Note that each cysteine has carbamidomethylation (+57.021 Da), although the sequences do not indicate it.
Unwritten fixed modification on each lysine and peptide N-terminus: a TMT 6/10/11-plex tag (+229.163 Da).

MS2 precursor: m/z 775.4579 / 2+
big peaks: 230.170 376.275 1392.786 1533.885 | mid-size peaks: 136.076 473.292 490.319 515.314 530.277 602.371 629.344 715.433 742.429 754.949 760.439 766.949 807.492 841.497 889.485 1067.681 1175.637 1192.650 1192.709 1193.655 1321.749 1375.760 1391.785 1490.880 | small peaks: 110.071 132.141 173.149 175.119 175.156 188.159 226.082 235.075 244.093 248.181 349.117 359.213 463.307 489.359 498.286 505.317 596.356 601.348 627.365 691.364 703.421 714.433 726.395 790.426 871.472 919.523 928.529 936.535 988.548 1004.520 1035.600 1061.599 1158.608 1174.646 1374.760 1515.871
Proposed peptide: ERVEGFLNK
ID confidence: very high, 99%
Could also be: none in contention
Molecular formula: C64[13C]8H118N16[15N]2O19 | Calculated monoisotopic mass: 1548.9030 Da | Precursor error: -1.1 ppm | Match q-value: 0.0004 | Order not shown by the fragments: G5-L7
Identified fragments: {"230.17": "tag ion", "376.28": "y1", "766.95": "prec-NH3(2+)", "807.49": "y5", "473.29": "y2-NH3", "490.32": "y2", "515.31": "b2", "596.36": "y8(2+)", "1035.60": "y7", "726.40": "b4-NH3", "359.21": "b1", "1174.65": "b8", "936.54": "y6", "498.29": "b2-NH3"}

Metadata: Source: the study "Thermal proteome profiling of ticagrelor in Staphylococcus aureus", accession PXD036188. Taxonomy: Staphylococcus aureus. Sample conditions: tmt mix: ticagrelor doses and temperatures (2D thermal proteome profiling). For digestion, trypsin was used. Instrument of acquisition: Q Exactive.